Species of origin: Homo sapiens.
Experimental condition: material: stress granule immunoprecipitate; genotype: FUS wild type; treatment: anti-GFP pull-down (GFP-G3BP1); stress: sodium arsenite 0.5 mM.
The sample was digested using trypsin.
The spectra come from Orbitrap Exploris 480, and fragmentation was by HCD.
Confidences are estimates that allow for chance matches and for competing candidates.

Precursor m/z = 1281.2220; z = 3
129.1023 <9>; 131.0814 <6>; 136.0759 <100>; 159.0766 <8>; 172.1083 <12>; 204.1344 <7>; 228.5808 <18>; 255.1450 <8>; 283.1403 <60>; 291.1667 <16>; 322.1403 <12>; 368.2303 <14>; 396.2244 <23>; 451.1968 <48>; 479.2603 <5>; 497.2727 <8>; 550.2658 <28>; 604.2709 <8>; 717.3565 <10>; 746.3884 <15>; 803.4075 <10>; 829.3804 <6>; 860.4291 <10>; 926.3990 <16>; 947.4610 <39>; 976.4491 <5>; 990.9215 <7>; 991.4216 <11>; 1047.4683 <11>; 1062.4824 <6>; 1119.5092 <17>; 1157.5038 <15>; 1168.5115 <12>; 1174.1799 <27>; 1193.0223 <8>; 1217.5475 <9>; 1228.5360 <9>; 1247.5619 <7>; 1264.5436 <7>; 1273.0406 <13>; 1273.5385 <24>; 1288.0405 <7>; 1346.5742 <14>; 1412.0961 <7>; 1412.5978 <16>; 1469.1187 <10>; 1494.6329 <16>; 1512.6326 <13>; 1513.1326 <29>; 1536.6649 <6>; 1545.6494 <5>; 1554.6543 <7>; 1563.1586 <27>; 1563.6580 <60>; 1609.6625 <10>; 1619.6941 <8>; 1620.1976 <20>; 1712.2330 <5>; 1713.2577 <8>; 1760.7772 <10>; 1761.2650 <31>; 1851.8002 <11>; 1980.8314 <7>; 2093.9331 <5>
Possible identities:
1. SAYPGQITSNMFC[Carbamidomethyl]AGYLEGGKDSC[Carbamidomethyl]QGDSGGPVVC[Carbamidomethyl]SGK 99%
Mods: carbamidomethylation on C13, carbamidomethylation on C24 and carbamidomethylation on C34
Elemental formula: C159H245N45O58S4
Precursor error: -1.2 ppm
Share of listed intensity explained: 88%
Source protein: Serine protease 1 (PRSS1, P00760)
Protein positions: 173-209
Protein's organism: Bos taurus
Observed mass: 3840.644 Da
Order taken from the database: S1-A2, G5-Q6, G15-Y16, G19-K21, S23-C24, P31-V32, G36-K37
Peaks accounted for:
mz,ion
204.1344,y2
291.1667,y3
451.1968,y4
550.2658,y5
746.3884,y7
803.4075,y8
860.4291,y9
947.4610,y10
1062.4824,y11
1119.5092,y12
1247.5619,y13
1494.6329,y15
1609.6625,y16
1851.8002,y19
926.3990,y19^2
1980.8314,y20
990.9215,y20^2
2093.9331,y21
1047.4683,y21^2
1157.5038,y23^2
1193.0223,y24^2
1273.0406,y25^2
1346.5742,y26^2
1412.0961,y27^2
1469.1187,y28^2
1512.6326,y29^2
1563.1586,y30^2
1619.6941,y31^2
1712.2330,y33^2
1760.7772,y34^2
1174.1799,y34^3
1228.5360,y35^3
159.0766,b2
322.1403,b3
604.2709,b6
717.3565,b7
129.1023,y1-H2O
1554.6543,y30-NH3^2
131.0814,a2
283.1403,int PGQ
396.2244,int PGQI
497.2727,int PGQIT
136.0759,imm Y
991.4216,y20^2 iso1
1273.5385,y25^2 iso1
1412.5978,y27^2 iso1
1513.1326,y29^2 iso1
1563.6580,y30^2 iso1
1620.1976,y31^2 iso1
1761.2650,y34^2 iso1